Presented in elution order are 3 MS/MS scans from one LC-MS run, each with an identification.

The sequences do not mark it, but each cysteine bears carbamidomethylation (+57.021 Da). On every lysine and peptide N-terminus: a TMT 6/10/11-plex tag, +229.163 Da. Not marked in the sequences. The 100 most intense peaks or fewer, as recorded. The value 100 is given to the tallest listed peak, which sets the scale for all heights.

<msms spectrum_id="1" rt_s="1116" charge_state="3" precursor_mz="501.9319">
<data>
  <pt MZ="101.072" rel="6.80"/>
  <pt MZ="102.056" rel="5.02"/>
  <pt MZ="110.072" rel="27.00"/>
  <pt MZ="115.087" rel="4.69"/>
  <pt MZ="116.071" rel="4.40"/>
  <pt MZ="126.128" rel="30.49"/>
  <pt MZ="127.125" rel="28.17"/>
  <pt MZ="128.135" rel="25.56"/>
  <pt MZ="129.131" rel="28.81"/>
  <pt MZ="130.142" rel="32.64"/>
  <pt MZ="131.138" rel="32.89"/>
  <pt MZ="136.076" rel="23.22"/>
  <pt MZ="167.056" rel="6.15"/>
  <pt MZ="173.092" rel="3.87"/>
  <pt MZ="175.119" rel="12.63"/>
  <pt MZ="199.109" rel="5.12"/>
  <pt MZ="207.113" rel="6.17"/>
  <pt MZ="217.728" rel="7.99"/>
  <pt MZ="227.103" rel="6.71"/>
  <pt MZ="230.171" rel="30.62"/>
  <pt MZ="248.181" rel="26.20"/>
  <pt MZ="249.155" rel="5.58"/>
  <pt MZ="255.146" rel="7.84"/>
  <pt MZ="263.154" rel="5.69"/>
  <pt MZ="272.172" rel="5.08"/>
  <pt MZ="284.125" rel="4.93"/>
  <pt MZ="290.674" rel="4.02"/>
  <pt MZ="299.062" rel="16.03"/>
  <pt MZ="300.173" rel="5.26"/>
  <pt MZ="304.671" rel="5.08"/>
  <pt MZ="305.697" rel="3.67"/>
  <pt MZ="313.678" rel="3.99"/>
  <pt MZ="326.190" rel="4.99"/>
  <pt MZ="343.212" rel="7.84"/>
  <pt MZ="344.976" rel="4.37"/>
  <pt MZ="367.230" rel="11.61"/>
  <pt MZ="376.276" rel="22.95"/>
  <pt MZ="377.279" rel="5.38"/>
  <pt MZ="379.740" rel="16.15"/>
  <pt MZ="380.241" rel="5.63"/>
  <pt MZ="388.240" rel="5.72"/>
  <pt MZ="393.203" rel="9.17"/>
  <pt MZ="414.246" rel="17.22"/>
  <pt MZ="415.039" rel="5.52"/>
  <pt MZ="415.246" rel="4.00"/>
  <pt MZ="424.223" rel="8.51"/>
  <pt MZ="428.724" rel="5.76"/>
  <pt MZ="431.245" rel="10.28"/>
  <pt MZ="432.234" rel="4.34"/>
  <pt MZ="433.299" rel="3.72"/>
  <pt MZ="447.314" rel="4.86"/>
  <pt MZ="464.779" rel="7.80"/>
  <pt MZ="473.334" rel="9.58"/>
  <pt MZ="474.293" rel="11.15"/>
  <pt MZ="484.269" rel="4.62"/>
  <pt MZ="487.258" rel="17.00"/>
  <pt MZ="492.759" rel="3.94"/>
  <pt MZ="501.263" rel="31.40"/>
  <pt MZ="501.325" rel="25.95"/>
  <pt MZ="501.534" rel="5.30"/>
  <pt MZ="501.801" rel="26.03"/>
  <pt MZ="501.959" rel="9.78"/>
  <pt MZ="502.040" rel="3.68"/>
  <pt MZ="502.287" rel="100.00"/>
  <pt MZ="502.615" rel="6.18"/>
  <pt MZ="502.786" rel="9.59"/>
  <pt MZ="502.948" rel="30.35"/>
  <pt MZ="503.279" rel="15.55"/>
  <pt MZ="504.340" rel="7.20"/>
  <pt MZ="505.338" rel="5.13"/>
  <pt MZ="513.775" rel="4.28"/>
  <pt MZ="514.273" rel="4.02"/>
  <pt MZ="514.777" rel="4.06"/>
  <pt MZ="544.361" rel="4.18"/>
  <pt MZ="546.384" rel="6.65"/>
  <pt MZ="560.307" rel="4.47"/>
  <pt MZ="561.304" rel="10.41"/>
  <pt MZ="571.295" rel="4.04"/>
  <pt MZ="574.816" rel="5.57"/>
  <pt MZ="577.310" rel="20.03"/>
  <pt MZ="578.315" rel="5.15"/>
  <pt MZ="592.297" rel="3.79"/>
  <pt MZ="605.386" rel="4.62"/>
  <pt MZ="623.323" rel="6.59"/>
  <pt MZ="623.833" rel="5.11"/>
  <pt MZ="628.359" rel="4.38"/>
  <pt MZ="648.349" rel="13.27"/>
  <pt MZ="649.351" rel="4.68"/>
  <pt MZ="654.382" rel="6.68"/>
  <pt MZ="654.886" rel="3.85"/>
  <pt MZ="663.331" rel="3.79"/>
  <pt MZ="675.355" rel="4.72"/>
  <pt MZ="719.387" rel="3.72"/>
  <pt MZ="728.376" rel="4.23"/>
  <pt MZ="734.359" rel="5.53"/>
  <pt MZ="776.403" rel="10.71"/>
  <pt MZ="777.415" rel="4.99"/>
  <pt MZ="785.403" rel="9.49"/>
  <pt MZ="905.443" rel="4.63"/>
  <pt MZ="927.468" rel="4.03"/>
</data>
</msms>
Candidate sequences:
- GGSAPEGAAYAAPR - 99%
Fragment matches:
y1 175.119
y2 272.172
y3 343.212
y4 414.246
y5 577.310
y6 648.349
y7 719.387
y8 776.403
y9 905.443
b3 431.245
b6 728.376
b7 785.403
b9 927.468
y2-NH3 255.146
b4-H2O 484.269
internal PEG 284.125
imm(E) 102.056
imm(Y) 136.076
whole tag 230.171
reporter ion 126.128
reporter ion 127.125
reporter ion 128.135
reporter ion 129.131
reporter ion 130.142
reporter ion 131.138
y4 M+1 415.246
y5 M+1 578.315
y6 M+1 649.351

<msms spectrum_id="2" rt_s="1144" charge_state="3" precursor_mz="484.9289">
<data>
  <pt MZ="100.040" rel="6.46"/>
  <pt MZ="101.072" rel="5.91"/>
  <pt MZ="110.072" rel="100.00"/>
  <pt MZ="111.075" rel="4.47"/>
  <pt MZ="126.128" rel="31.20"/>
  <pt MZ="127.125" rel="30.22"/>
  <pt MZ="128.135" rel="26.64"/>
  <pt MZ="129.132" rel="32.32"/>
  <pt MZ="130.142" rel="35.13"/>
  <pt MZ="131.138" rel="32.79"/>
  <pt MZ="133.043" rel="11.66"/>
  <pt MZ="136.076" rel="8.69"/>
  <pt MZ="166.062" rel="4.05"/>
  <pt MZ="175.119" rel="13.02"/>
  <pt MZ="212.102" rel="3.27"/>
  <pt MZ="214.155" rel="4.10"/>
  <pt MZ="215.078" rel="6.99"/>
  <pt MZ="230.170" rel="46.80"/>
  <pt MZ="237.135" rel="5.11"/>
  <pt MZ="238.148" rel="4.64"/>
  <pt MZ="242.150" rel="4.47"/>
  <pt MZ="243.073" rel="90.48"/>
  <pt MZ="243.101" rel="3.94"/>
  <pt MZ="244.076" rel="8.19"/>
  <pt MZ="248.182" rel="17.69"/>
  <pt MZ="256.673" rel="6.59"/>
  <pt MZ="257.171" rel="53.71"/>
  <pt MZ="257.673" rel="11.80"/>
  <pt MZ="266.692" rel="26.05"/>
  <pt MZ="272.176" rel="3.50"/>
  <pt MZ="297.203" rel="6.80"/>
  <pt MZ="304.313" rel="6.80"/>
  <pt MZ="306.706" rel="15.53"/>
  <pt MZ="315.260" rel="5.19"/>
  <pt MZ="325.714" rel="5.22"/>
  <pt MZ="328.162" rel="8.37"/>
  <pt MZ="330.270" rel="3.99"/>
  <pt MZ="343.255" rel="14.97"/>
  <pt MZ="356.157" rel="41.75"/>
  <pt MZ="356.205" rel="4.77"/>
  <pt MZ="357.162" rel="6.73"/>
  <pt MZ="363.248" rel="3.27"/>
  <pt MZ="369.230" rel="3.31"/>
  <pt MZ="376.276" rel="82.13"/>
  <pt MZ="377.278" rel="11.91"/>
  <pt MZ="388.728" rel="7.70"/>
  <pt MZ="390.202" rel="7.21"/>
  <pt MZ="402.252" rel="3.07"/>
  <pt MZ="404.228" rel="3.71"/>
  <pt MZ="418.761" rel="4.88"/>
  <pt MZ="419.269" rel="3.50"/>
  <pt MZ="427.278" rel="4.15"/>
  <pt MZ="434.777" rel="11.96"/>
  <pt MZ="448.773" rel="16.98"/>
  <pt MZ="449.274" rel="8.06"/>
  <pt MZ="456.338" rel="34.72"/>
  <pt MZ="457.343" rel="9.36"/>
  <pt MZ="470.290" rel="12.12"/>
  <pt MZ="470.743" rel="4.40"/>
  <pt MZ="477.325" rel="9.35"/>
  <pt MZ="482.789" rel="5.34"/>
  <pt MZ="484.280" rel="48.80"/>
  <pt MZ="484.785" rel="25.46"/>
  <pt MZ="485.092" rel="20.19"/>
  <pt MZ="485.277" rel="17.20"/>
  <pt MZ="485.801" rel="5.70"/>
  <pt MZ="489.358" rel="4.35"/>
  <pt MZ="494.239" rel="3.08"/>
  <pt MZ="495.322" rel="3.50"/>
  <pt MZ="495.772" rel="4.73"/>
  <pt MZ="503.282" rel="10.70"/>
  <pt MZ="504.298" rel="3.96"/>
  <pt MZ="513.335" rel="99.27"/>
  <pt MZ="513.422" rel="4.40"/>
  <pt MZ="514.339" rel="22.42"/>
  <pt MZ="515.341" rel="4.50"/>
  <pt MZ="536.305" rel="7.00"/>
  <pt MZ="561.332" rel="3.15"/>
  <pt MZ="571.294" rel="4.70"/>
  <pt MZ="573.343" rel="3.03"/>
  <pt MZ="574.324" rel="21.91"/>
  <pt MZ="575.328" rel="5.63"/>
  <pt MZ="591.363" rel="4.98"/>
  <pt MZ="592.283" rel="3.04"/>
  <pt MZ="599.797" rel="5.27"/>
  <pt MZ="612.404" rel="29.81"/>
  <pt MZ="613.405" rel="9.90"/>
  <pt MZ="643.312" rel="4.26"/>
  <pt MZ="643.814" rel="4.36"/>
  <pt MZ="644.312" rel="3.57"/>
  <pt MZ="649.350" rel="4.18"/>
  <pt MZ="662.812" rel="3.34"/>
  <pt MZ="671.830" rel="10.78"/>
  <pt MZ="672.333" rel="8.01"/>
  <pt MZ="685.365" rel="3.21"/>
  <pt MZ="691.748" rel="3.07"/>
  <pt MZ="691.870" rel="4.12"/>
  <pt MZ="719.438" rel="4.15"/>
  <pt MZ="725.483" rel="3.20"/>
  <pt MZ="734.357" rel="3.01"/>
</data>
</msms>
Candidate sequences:
- CIACQNTK - 90%
Fragment matches:
y1 376.276
y2 477.325
y3 591.363
y4 719.438
b1 390.202
b2 503.282
b3 574.324
b4 734.357
imm(Q) 101.072
imm(C(cam)) 133.043
whole tag 230.170
reporter ion 126.128
reporter ion 127.125
reporter ion 128.135
reporter ion 129.132
reporter ion 130.142
reporter ion 131.138
y1 M+1 377.278
b3 M+1 575.328

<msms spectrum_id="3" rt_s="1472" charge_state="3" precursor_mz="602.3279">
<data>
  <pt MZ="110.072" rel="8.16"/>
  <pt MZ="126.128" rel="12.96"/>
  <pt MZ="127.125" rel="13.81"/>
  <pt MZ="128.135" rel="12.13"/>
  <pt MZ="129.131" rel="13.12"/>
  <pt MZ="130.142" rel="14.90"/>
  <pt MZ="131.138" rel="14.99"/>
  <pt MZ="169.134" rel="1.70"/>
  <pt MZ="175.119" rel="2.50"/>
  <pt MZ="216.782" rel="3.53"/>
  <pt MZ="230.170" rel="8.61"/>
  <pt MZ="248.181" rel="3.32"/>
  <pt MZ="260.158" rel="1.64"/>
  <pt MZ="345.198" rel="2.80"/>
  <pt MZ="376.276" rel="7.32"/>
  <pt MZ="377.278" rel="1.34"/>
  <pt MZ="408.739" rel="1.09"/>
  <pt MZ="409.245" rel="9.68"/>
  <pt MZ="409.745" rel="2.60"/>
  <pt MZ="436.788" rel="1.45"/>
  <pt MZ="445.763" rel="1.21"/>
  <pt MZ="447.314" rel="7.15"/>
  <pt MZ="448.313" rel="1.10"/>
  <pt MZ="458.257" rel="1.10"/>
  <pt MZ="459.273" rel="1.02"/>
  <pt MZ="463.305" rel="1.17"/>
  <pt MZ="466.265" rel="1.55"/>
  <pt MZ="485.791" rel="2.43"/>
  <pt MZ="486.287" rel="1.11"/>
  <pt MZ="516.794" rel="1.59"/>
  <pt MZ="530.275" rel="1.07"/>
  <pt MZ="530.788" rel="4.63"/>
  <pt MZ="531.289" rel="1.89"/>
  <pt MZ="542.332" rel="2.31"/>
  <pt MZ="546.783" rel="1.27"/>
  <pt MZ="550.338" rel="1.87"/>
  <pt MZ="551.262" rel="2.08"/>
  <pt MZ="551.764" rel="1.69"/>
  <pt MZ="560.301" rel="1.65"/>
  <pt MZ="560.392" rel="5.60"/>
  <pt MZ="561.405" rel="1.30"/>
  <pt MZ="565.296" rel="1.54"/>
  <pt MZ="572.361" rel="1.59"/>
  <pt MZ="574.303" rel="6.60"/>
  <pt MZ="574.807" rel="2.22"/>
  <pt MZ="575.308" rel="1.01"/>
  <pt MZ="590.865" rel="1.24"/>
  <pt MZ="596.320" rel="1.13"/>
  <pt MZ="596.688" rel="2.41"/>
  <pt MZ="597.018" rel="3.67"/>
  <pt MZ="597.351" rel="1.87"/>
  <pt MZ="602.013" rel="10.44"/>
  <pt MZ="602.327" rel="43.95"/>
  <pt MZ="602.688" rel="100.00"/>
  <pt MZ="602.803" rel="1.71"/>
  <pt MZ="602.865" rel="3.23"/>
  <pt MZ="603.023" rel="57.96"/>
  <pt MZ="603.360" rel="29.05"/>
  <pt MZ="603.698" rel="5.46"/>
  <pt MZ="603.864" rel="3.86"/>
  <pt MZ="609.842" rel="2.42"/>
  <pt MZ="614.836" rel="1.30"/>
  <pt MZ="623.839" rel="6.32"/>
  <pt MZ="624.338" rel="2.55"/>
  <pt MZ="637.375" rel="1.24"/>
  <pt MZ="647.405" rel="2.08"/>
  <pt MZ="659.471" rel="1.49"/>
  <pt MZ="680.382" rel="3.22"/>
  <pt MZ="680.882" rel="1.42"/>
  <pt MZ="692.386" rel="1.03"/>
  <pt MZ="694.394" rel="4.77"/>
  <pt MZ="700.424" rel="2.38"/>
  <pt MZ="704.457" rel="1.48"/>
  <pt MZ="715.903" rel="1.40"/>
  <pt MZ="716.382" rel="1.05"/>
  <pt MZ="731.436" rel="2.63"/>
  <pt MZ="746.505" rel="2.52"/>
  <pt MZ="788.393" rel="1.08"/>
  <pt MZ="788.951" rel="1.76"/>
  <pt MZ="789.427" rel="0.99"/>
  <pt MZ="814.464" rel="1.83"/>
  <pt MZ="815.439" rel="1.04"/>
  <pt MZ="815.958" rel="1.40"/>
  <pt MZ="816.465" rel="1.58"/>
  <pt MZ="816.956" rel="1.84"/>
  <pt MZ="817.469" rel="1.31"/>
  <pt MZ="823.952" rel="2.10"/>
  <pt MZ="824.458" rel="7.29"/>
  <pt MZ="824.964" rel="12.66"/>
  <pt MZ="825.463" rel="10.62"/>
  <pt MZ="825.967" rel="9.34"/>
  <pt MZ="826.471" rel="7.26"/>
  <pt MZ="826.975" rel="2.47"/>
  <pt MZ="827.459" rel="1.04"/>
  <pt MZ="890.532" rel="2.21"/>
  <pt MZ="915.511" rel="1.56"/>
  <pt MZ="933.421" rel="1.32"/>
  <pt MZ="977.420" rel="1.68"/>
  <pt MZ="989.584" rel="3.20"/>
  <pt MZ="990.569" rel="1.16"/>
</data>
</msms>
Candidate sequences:
- DLGKPEVGECSR - 90%
Fragment matches:
y1 175.119
y8 933.421
b1 345.198
b4^2 436.788
b9^2 692.386
b7-NH3^2 590.865
parent-H2O^3 596.320
parent^3 602.327
whole tag 230.170
reporter ion 126.128
reporter ion 127.125
reporter ion 128.135
reporter ion 129.131
reporter ion 130.142
reporter ion 131.138

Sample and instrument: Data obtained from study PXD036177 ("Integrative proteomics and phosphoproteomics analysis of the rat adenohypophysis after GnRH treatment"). The biological material was derived from Rattus norvegicus. Sample details: material: adenohypophysis; multiplexed conditions: negative control and GnRH (gonadorelin) treated. enzyme=trypsin. The spectra come from Q Exactive HF, and fragmentation was by HCD.